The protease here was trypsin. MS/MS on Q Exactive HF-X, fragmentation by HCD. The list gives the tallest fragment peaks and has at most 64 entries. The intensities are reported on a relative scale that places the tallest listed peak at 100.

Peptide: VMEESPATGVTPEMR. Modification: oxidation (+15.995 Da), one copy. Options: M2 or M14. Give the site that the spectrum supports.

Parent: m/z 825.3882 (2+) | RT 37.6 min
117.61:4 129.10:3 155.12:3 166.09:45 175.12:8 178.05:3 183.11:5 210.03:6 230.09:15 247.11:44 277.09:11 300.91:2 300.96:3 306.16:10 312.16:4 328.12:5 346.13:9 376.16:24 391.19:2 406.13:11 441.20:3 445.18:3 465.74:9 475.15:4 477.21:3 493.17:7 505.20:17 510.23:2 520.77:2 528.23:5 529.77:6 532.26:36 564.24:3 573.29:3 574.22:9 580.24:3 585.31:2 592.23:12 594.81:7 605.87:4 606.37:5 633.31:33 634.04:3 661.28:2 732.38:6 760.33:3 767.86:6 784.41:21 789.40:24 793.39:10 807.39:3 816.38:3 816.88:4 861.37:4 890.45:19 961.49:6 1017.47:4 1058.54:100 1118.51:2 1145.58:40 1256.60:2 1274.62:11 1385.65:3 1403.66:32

So it is M2: VM[Oxidation]EESPATGVTPEMR. M2 fits b2 at 247.11, y10 at 1058.54 and y11 at 1145.58; the alternative, M14, fails to.

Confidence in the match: 99%
Peak identities: y1 = 175.12; b2-CH4SO = 183.11; b2 = 247.11; int(M[Oxidation]E) = 277.09; y2 = 306.16; b3-CH4SO = 312.16; int(EES-H2O) = 328.12; int(EES) = 346.13; b3 = 376.16; int(M[Oxidation]EE) = 406.13; b4-CH4SO = 441.20; a4 = 477.21; int(M[Oxidation]EES) = 493.17; b4 = 505.20; y10-H2O^2 = 520.77; b5-CH4SO = 528.23; y10^2 = 529.77; y4 = 532.26; a5 = 564.24; y11^2 = 573.29; b5-H2O = 574.22; b5 = 592.23; y5 = 633.31; y6 = 732.38; b7 = 760.33; y7 = 789.40; prec-CH4SO^2 = 793.39; prec-H2O^2 = 816.38; prec-NH3^2 = 816.88; b8 = 861.37; y8 = 890.45; y9 = 961.49; b10 = 1017.47; y10 = 1058.54; b11 = 1118.51; y11 = 1145.58; y12-H2O = 1256.60; y12 = 1274.62; y13-H2O = 1385.65; y13 = 1403.66